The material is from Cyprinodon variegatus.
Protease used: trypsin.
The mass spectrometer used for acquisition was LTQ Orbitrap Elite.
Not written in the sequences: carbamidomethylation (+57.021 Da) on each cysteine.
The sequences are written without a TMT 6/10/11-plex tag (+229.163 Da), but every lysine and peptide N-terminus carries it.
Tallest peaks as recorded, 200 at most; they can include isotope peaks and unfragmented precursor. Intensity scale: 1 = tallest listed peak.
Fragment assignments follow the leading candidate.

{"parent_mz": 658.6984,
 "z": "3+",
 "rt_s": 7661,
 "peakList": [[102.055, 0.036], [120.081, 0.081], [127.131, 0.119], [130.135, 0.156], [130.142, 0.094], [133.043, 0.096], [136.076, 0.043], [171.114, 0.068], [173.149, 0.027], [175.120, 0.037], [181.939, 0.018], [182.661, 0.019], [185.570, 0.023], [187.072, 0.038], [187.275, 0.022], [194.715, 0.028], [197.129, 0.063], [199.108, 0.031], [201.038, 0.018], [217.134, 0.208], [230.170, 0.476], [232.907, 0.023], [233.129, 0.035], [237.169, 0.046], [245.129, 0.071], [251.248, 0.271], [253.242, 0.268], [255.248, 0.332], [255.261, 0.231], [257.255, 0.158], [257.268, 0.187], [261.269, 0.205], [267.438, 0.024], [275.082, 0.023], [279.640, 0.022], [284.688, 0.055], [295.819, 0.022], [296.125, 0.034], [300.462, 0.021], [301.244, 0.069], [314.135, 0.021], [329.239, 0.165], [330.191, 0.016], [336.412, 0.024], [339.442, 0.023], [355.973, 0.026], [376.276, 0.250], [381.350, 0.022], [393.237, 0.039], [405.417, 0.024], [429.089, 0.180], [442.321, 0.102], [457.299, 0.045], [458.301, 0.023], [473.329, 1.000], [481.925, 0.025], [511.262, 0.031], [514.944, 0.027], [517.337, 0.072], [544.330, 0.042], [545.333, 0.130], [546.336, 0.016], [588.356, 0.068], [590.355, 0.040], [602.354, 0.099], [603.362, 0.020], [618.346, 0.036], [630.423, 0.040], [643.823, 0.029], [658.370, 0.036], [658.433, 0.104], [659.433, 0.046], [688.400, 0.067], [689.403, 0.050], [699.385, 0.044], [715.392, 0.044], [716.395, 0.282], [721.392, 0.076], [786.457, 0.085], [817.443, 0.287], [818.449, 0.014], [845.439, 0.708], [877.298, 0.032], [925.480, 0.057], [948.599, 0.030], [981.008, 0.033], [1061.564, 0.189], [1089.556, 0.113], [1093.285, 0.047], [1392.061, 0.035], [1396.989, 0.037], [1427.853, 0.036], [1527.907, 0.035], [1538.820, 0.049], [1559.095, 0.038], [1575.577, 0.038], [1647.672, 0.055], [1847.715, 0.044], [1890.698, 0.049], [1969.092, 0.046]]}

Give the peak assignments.
y2	473.33
b6	845.44
whole tag	230.17
a6	817.44
b5	716.40
y1	376.28
a8	1061.56
b1	329.24
tag reporter	130.14
tag reporter	127.13
b8	1089.56
b2	442.32
b3	602.35
imm(C(cam))	133.04
tag reporter	130.14
y5	786.46
imm(F)	120.08
a1	301.24
y3	588.36
a5	688.40
a5 13C	689.40
y2^2	237.17
imm(E)	102.06
int(PTD-H2O)	296.13
int(CGG)	275.08
int(PTD)	314.14
b3 13C	603.36
a6 13C	818.45

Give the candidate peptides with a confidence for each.
1. VLCGGEPFVPTDPK: confident

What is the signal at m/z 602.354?
The peak at m/z 602.354 belongs to b3, i.e. the first 3 residues (VLC), charge 1+.

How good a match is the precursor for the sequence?
With a calculated m/z of 658.6972, the error comes to +1.8 ppm.